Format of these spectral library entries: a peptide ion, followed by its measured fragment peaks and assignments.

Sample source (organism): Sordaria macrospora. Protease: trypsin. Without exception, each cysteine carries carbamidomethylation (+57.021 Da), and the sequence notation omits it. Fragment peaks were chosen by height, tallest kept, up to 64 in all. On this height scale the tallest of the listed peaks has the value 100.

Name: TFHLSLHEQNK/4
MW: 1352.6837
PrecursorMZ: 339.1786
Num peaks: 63
102.055 3 imm. E
110.071 100 imm. H
120.081 46 imm. F
126.417 2
126.436 3
126.458 2
129.102 35 y1-H2O
130.086 19 y1-NH3
138.066 3
147.113 12 y1
166.061 14
173.129 13 internal LS-CO
186.780 2
201.123 5 internal LS
203.119 2
209.093 2
212.119 5
221.127 3 a2
223.155 8 internal HL-CO
226.119 9
240.097 3 internal EQ-H2O
243.143 2 y2-H2O
244.128 2 y2-NH3
251.150 16 internal HL
254.381 2
257.140 18 internal FH-CO
258.110 2 internal EQ
261.155 11 y2
267.108 4 internal HE
268.109 20
283.118 2
285.134 51 internal FH
301.840 3
304.445 2
311.114 3
320.173 3
328.161 5 y5 2+
368.169 2 b3-H2O
371.201 2 y3-H2O
372.189 7 y3-NH3
384.704 3 y6 2+
389.213 3 y3
398.219 9 internal FHL
428.219 5 y7 2+
433.261 3
444.281 2
448.186 2
451.265 5 internal HLSL
467.229 5
480.737 2
500.247 10 y4-H2O
518.255 16 y4
527.226 2
580.317 10
595.278 3
655.318 16 y5
708.360 3
715.361 2
768.394 3 y6
823.396 4
855.434 5 y7
968.514 19 y8
1109.821 3
Conf.: 99%

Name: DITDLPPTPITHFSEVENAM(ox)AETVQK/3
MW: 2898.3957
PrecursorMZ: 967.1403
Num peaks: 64
201.123 75 a2
217.082 14 internal TD
229.118 72 b2
257.161 5 y2-H2O
258.144 8 y2-NH3
269.185 5
275.173 9 y2
284.161 4
296.161 7 internal PPT
297.183 7
302.172 4 a3
312.156 10 b3-H2O
330.165 22 b3
344.145 6
374.242 7 y3
398.227 3
427.180 25 b4-H2O
445.192 100 b4
475.286 16 y4
506.295 6 internal PPTPI
512.273 3
513.257 5
530.284 18 a5
540.269 8 b5-H2O
558.276 27 b5
604.324 6 y5
675.364 12 y6
725.858 3
744.401 8
758.400 6 y7-CH4SO
761.372 4
822.403 10 y7
891.465 6
893.438 8 y8
943.480 6 y9-CH4SO
975.956 3
976.452 7
1007.485 9 y9
1008.475 5
1072.510 6
1091.529 5
1107.539 15
1123.547 9
1131.056 4
1136.525 14 y10
1139.585 19
1140.073 50
1140.550 16
1171.600 33 y11-CH4SO
1172.064 96
1172.548 27
1206.602 10
1335.648 11
1450.685 3
1451.641 9 y13
1520.729 9
1598.711 8 y14
1736.799 3
1867.843 6
1982.969 4 y18-CH4SO
2046.987 14 y18
2067.902 3
2067.965 4
2324.084 14 y21-H2O
Conf.: 99%